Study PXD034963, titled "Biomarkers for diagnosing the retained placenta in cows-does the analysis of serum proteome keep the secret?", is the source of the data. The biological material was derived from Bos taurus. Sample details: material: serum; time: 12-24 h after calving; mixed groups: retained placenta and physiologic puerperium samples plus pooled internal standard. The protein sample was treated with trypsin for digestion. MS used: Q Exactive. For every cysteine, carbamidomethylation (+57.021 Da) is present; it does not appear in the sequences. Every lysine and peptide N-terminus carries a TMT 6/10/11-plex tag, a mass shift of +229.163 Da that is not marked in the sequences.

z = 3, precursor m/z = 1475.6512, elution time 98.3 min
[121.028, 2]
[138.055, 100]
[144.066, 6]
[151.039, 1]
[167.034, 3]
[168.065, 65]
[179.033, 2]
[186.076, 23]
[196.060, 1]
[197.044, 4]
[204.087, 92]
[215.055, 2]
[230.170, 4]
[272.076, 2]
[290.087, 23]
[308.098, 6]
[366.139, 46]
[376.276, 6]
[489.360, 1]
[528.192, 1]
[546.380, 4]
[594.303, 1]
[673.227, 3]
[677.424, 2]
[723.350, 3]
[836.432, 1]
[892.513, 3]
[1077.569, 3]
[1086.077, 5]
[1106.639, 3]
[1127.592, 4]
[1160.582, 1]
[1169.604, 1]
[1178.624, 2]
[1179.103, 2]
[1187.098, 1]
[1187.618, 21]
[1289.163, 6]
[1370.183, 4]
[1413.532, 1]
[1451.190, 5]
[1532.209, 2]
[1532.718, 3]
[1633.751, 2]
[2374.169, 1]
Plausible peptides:
1) SNYELN(HexNAc4Hex7NeuGc1)DTLSQMGIK, 0.90
Mods: an N-glycan of composition HexNAc4Hex7NeuGc1 on N6
Chemical formula: C173[13C]8H296N26[15N]2O95S
Error: +4.4 ppm
Matched intensity: 91%
Backbone bonds with an ion: 9 of 14
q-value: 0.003
Precursor neutral mass: 4423.932 Da
Stretches of unproven order: S1-Y3, N6-D7, T8-L9, S10-Q11
Peak annotations: 376.28 is y1+, 489.36 is y2+, 546.38 is y3+, 677.42 is y4+, 892.51 is y6+, 1106.64 is y8+, 594.30 is b3+, 723.35 is b4+, 836.43 is b5+, 138.06 is HexNAc fragment oxonium, 144.07 is HexNAc fragment oxonium, 168.07 is HexNAc-2H2O oxonium, 186.08 is HexNAc-H2O oxonium, 204.09 is HexNAc oxonium, 290.09 is NeuGc-H2O oxonium, 308.10 is NeuGc oxonium, 366.14 is HexHexNAc oxonium, 528.19 is Hex2HexNAc oxonium, 1086.08 is Y0++, 1187.62 is Y1++, 1289.16 is Y2++, 1370.18 is Y3++, 1451.19 is Y4++, 230.17 is tag ion